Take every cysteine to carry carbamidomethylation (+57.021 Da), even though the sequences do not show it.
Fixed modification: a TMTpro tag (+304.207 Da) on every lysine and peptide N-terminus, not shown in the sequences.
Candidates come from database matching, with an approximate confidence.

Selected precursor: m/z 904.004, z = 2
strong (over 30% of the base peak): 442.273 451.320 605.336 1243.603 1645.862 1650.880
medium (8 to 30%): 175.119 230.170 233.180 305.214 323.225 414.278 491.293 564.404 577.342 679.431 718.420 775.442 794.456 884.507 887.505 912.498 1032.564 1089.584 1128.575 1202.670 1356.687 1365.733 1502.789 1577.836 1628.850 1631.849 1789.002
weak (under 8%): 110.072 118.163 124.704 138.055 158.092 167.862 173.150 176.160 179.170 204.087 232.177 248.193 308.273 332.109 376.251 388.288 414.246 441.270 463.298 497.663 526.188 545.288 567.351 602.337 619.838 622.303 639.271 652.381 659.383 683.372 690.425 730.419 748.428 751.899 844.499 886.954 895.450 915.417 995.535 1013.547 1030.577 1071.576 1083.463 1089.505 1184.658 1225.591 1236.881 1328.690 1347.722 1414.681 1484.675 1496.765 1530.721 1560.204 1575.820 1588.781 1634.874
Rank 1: HYLGHTDDIK
Certainty: secure, 99%
PTMs: only the fixed ones | Chemical formula: C69[13C]14H129N17[15N]4O23 | Monoisotopic mass: 1805.9921 Da | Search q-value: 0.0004 | Protein match: Echinoderm microtubule-associated protein-like 2 (EML2, A0A9F5J061) | Position in protein: 380-389 | Taxon: Python bivittatus | Neutral mass: 1805.993 Da
Matched peaks: 442.273 -> b_1, 1243.603 -> b_8, 605.336 -> b_2, 451.320 -> y_1, 1089.584 -> y_7, 564.404 -> y_2, 718.420 -> b_3, 1128.575 -> b_7, 1365.733 -> y_9, 679.431 -> y_3, 775.442 -> b_4, 1202.670 -> y_8, 414.278 -> a_1, 1032.564 -> y_6, 305.214 -> cleaved tag, 1356.687 -> b_9, 912.498 -> b_5, 794.456 -> y_4, 884.507 -> a_5, 577.342 -> a_2, 1013.547 -> b_6, 110.072 -> imm(H), 690.425 -> a_3, 1071.576 -> y_7-H2O, 622.303 -> b_8(2+), 995.535 -> b_6-H2O, 1225.591 -> b_8-H2O, 1184.658 -> y_8-H2O, 1347.722 -> y_9-H2O, 1328.690 -> a_9, 332.109 -> int TDD, 683.372 -> y_9(2+)

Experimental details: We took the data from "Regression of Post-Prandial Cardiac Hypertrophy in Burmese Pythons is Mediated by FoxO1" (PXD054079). Material from Python bivittatus was analysed. Recorded for this sample: material: heart ventricle tissue; mixed: pooled feeding timepoints (TMT multiplex). Cleaved with trypsin. Spectrometer: Q Exactive HF-X. Where isotope peaks gave a fragment's charge, it was converted to its singly charged m/z.